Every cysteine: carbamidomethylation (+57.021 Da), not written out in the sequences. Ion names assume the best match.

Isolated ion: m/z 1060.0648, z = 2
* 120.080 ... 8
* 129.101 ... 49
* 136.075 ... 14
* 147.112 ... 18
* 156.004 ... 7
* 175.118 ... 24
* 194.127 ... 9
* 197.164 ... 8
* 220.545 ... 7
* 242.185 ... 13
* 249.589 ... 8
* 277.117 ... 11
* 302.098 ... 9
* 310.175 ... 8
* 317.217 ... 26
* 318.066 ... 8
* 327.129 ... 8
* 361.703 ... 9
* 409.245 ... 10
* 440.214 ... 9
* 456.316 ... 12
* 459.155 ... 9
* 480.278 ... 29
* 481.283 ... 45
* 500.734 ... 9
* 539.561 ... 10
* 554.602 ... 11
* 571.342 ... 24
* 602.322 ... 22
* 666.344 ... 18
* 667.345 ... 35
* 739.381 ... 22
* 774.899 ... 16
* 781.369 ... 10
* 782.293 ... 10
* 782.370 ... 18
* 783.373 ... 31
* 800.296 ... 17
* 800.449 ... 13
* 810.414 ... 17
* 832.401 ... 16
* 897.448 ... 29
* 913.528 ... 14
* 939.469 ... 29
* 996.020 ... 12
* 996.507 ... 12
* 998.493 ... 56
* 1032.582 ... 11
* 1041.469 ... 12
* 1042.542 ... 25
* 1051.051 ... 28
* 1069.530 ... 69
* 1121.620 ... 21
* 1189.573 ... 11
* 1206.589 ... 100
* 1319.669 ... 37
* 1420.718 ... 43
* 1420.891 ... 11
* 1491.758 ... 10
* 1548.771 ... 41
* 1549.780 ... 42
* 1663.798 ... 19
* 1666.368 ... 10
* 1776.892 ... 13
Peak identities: 175.118 (y1 +R), 602.322 (y5), 739.381 (y6 +H), 810.414 (y7 +A), 897.448 (y8 +S), 998.493 (y9 +T), 1069.530 (y10 +A), 1206.589 (y11 +H), 1319.669 (y12 +I), 1420.718 (y13 +T), 1491.758 (y14 +A), 1548.771 (y15 +G), 774.899 (y15 2+), 1663.798 (y16 +D), 832.401 (y16 2+), 1776.892 (y17 +L), 939.469 (y18 2+ +T), 996.020 (y19 2+ +L), 242.185 (b2 +KL), 456.316 (b4 +TL), 571.342 (b5 +D), 800.449 (b8 +GAT), 913.528 (b9 +I), 1121.620 (b11 +HA), 1189.573 (y11-NH3), 1032.582 (b10-H2O), 1051.051 (p-H2O 2+), 1549.780 (y15 isotope)
Leading candidate: KLTLDGATIHATSAHGLE(+14.02)NR
Estimated confidence: 85%
Theoretical neutral mass: 2118.1182 Da; Matched intensity: 58%; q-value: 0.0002

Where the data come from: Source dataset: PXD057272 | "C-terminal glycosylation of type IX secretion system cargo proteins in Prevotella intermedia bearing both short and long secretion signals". The biological source of the sample is Prevotella intermedia ATCC 25611 = DSM 20706. Sample conditions: strain: ATCC 25611; medium: brain-heart infusion and tryptic soy broth with hemin, vitamin K and cysteine; time: 24 h growth. The protease here was trypsin. Data were collected on Orbitrap Fusion Lumos.